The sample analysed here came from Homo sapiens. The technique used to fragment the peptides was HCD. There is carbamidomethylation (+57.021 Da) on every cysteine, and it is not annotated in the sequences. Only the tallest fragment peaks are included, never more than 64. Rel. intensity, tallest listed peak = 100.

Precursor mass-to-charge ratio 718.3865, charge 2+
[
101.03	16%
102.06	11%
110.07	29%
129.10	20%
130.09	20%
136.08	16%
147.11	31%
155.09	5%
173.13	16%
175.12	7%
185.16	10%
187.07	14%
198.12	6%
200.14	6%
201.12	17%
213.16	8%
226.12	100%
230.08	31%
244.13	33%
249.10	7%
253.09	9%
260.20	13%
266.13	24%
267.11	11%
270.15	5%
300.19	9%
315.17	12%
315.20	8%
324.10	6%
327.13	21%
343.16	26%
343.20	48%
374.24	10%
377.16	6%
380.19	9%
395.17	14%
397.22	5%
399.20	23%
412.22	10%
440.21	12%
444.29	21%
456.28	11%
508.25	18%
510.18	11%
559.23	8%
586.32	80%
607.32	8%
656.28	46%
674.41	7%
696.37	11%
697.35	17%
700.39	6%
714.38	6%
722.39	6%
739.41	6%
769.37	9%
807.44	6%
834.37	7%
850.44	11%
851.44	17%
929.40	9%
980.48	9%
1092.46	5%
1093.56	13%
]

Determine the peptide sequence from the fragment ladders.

The neutral mass is 1434.758 Da for the 2+ precursor at m/z 718.3865.

Start at 19.018 (water plus a proton) and follow the y series from the C-terminus:
y1 147.11: +128.09 = K
y2 260.20: +113.09 = L/I
y3 374.24: +114.04 = N
y5 586.32: +212.08 = possibly D + P (order not shown)
y6 714.38: +128.06 = Q
y7 851.44: +137.06 = H
y8 980.48: +129.04 = E
y9 1093.56: +113.08 = L/I
From the final y ion to the full peptide (MH+): 342.21 = a gap, left open

The b series is read from the N-terminus and starts from a proton (1.007):
b2 244.13: +243.12 = possibly D + K, or R + S (order not shown)
b3 343.20: +99.07 = V
b4 456.28: +113.08 = L/I
b6 722.39: +266.11 = possibly E + H (order not shown)
b7 850.44: +128.05 = Q

Result: [243.12]VLEHQ[212.08]NLK, incomplete where a mass is shown. Read L as L or I.

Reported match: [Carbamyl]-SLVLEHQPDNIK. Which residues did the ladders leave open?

Gap 243.12 -> [Carbamyl]-SL (243.122)
Gap 212.08 -> PD (212.080)
The peptide's calculated mass is 1434.747 Da.

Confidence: secure, 99%
Assigned peaks: 102.06 is immonium E | 110.07 is immonium H | 129.10 is y1-H2O | 130.09 is y1-NH3 | 147.11 is y1 | 185.16 is int. LV-CO | 213.16 is int. LV | 226.12 is b2-H2O | 230.08 is int. DN | 244.13 is b2 | 249.10 is int. EH-H2O | 260.20 is y2 | 266.13 is int. HQ | 267.11 is int. EH | 315.20 is a3 | 327.13 is int. PDN | 343.16 is int. DNI | 343.20 is b3 | 374.24 is y3 | 377.16 is int. EHQ-H2O | 380.19 is int. LEH | 395.17 is int. EHQ | 440.21 is int. PDNI | 456.28 is b4 | 508.25 is int. LEHQ | 586.32 is y5 | 696.37 is y6-H2O | 697.35 is y6-NH3 | 714.38 is y6 | 722.39 is b6 | 850.44 is b7 | 851.44 is y7 | 980.48 is y8 | 1093.56 is y9